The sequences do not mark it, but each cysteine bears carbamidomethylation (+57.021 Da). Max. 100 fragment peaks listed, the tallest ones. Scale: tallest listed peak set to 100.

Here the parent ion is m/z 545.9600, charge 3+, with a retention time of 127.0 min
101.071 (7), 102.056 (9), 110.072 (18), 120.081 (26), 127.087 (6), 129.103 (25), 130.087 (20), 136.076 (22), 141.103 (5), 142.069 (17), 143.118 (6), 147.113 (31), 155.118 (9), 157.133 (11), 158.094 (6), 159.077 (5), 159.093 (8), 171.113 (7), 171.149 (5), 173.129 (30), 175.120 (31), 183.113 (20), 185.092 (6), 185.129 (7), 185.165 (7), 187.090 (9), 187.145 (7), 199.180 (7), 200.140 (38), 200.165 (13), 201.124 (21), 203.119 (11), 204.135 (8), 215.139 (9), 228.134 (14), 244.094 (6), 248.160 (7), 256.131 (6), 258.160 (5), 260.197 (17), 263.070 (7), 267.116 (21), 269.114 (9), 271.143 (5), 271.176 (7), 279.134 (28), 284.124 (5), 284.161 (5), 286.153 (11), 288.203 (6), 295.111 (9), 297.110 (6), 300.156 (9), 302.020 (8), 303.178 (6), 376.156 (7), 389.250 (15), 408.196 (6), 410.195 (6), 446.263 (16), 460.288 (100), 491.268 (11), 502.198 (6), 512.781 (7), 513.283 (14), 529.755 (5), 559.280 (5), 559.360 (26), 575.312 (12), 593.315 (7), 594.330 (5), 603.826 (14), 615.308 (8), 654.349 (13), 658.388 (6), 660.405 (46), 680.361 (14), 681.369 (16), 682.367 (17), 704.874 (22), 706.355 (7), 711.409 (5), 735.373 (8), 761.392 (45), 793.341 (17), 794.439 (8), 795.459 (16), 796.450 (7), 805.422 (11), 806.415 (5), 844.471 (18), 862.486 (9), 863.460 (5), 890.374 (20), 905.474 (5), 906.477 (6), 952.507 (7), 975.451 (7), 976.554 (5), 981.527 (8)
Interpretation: NLTTGPAHWELLQR - secure
Precursor error: +3.2 ppm
Share of listed intensity explained: 19%
Backbone bonds with an ion: 9 of 13
Protein's organism: Homo sapiens
Peptide ends: one end was not made by the enzyme
Order not shown by the fragments: N1-L2, P6-A7, E10-L12
Fragment assignments: {"immonium Q": 101.071, "immonium E": 102.056, "immonium H": 110.072, "y1-17": 158.094, "immonium W": 159.093, "y1": 175.120, "a2": 200.140, "b2": 228.134, "y2-17": 286.153, "y2": 303.178, "y7^2": 491.268, "y9^2": 575.312, "y10^2": 603.826, "y11^2": 654.349, "y5": 658.388, "y12^2": 704.874, "y6": 844.471, "y7": 981.527}

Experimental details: The sample was obtained from Homo sapiens. Left ventricular myocardial biopsies from patients with aortic valve stenosis, mitral valve regurgitation and healthy donor hearts were profiled by label-free proteomics to find disease- and sex-specific protein changes. Individual samples were measured on an Orbitrap Fusion, and a pooled reference peptide mix from all groups was measured on a Q Exactive HF-X. Experimental condition: run type: pooled QC; method: Q Exactive HF-X, label-free data-dependent acquisition, unfractionated. The digesting enzyme was trypsin. How were the ions fragmented? By HCD.